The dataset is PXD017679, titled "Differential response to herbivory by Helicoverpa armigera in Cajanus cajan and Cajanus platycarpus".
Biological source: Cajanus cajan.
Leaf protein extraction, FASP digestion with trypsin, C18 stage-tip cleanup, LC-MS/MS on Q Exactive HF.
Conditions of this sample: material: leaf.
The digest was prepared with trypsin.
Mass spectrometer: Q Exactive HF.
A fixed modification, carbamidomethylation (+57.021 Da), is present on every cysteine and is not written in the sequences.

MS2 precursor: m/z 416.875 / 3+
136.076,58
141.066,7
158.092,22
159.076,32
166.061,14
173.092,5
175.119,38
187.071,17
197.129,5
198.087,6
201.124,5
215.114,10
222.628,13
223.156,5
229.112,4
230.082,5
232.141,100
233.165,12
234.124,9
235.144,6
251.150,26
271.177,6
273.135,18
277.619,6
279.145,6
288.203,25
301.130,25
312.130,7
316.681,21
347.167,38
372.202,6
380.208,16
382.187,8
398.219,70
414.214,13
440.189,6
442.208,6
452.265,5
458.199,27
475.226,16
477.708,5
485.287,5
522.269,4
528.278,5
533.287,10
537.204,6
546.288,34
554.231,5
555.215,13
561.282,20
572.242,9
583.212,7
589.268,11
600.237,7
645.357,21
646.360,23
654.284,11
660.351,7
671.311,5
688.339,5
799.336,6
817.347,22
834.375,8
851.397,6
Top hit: FIHYVNQDGR
Estimated confidence: almost certain
Alternative assignments: nothing close
Molecular formula: C56H81N17O16; Matched intensity: 59%; From protein: Alpha-mannosidase (KK1_037048, A0A151RGK0); Residues: 306-315; Species: Cajanus cajan; Measured neutral mass: 1247.603 Da
Peak labels:
imm Y: 136.076
y1-NH3: 158.092
y1: 175.119
y2-NH3: 215.114
int IH-CO: 223.156
y4-H2O(2+): 229.112
y2: 232.141
a2: 233.165
int IH: 251.150
int HY-CO: 273.135
int HY: 301.130
y3: 347.167
b3-H2O: 380.208
b3: 398.219
int IHY: 414.214
y4-NH3: 458.199
y4: 475.226
a4: 533.287
b4: 561.282
y5-NH3: 572.242
y5: 589.268
b5: 660.351
y6-NH3: 671.311
y6: 688.339
y7-NH3: 834.375
y7: 851.397